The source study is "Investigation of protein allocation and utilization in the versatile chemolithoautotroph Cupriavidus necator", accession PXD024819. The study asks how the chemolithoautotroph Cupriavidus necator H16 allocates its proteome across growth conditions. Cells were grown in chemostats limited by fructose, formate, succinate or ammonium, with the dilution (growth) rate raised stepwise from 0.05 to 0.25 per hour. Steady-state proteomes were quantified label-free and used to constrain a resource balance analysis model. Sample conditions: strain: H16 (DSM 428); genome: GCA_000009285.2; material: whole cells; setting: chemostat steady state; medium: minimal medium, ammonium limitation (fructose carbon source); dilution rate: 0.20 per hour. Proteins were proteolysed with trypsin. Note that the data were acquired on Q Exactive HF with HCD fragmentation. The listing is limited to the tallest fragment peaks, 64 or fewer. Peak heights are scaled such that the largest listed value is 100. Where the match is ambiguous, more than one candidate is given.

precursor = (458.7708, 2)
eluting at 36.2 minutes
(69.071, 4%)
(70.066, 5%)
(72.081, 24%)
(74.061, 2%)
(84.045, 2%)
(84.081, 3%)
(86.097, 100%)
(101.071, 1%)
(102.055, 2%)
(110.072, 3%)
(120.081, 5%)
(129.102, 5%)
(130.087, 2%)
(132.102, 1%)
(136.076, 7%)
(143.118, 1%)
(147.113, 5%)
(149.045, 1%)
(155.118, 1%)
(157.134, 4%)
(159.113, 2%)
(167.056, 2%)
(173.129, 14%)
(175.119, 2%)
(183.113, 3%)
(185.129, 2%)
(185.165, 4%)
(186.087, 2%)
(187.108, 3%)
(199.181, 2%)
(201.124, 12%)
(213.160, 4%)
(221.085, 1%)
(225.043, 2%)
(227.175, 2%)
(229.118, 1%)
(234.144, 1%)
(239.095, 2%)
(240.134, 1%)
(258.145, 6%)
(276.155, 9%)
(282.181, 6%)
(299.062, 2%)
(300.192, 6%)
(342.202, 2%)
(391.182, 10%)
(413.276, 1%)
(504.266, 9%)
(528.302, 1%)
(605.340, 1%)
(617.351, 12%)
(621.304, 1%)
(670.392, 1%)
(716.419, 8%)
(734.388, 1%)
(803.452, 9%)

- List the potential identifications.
  ISVLIDEK, secure

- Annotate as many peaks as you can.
  - y1, 147.113
- y2, 276.155
- y3, 391.182
- y4, 504.266
- y5, 617.351
- y6, 716.419
- y7, 803.452
- b2, 201.124
- b3, 300.192
- b4, 413.276
- y1-H2O, 129.102
- y1-NH3, 130.087
- y2-H2O, 258.145
- b2-H2O, 183.113
- b3-H2O, 282.181
- a2, 173.129
- SV-CO internal, 159.113
- VL-CO internal, 185.165
- SV internal, 187.108
- LI-CO internal, 199.181
- VL internal, 213.160
- LI internal, 227.175
- ID internal, 229.118
- LID internal, 342.202
- immonium V, 72.081
- immonium E-H2O, 84.045
- immonium K-NH3, 84.081
- immonium L/I, 86.097
- immonium E, 102.055

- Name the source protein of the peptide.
  Aspartokinase (lysC, Q0KCA5), residues 391 to 398.